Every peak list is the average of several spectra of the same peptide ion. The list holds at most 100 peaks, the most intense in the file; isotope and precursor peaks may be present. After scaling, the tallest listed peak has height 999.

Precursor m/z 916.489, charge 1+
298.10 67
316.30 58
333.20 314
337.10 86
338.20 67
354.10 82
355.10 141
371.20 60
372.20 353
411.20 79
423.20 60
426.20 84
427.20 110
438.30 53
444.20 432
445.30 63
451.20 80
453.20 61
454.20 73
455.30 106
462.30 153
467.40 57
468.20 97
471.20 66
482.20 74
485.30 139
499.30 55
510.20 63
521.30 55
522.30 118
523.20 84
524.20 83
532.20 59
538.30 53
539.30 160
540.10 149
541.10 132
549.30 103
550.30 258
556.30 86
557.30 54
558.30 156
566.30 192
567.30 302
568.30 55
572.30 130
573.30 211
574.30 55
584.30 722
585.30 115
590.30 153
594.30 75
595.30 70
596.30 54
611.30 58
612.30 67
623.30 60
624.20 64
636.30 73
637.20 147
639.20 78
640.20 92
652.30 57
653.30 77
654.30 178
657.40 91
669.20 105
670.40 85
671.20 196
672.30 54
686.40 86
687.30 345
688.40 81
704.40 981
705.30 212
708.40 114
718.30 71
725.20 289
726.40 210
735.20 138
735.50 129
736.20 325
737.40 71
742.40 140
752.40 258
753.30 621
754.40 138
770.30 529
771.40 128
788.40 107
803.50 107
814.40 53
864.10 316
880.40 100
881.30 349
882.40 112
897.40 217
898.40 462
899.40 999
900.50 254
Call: LVNQEWK
Chance of being right: 99%
PTMs: none | Monoisotopic mass: 915.4814 Da | Protein match: Periplasmic oligopeptide-binding protein OppA (oppA, P23843) | Protein positions: 418-424 | Organism: Escherichia coli
Labelled peaks: 704.40 = y5 | 584.30 = b5 | 770.30 = b6 | 898.40 = p-H2O | 687.30 = y5-NH3 | 333.20 = y2 | 752.40 = b6-H2O | 705.30 = y5 isotope | 566.30 = b5-H2O | 462.30 = y3 | 590.30 = y4 | 742.40 = a6 | 572.30 = y4-H2O | 771.40 = b6 isotope | 585.30 = b5 isotope | 803.50 = y6 | 455.30 = b4 | 686.40 = y5-H2O | 556.30 = a5 | 688.40 = y5-NH3 isotope

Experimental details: Sample origin: Escherichia coli. Frag. method: CID. The fragment scans are low resolution (about ±0.5 m/z).